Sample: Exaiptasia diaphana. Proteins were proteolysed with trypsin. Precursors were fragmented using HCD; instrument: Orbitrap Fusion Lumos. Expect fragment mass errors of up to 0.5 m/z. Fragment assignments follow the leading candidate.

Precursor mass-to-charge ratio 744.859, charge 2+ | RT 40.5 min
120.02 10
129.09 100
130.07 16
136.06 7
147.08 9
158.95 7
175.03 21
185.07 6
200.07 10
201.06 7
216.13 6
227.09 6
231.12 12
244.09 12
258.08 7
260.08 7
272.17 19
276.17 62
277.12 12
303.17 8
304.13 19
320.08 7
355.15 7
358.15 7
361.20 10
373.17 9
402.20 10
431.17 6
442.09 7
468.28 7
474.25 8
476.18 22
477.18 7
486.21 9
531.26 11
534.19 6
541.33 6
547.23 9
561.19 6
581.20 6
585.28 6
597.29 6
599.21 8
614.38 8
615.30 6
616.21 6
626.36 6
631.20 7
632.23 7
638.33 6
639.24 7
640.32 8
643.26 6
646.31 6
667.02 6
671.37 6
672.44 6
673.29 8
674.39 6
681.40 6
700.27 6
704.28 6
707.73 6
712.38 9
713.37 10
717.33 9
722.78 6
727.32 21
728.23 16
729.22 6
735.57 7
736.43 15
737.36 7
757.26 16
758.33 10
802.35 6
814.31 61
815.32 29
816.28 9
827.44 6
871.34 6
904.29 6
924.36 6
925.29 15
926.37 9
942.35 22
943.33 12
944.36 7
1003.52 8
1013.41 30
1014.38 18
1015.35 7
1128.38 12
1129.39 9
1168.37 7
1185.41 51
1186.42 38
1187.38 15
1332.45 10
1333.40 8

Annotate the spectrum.
175.03: y1+
303.17: y2+
402.20: y3+
531.26: y4+
757.26: y6+
814.31: y7+
942.35: y8+
1013.41: y9+
1128.38: y10+
1185.41: y11+
1332.45: y12+
304.13: b2+
361.20: b3+
476.18: b4+
547.23: b5+
643.26: y5-NH3+
924.36: y8-H2O+
129.09: a1+
276.17: a2+
704.28: a7+
120.02: imm(F)
477.18: b4+ iso1
758.33: y6+ iso1
815.32: y7+ iso1
943.33: y8+ iso1
1014.38: y9+ iso1
1129.39: y10+ iso1
1333.40: y12+ iso1

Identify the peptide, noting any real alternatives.
[Carbamidomethyl]-VFGDAQGPEEVQR (good, 85%) or anything else (speculative, 15%)

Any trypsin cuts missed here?
None present.

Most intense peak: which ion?
The peak at m/z 129.09 comes from a1+, that is, the first residue (V), charge 1+, minus CO.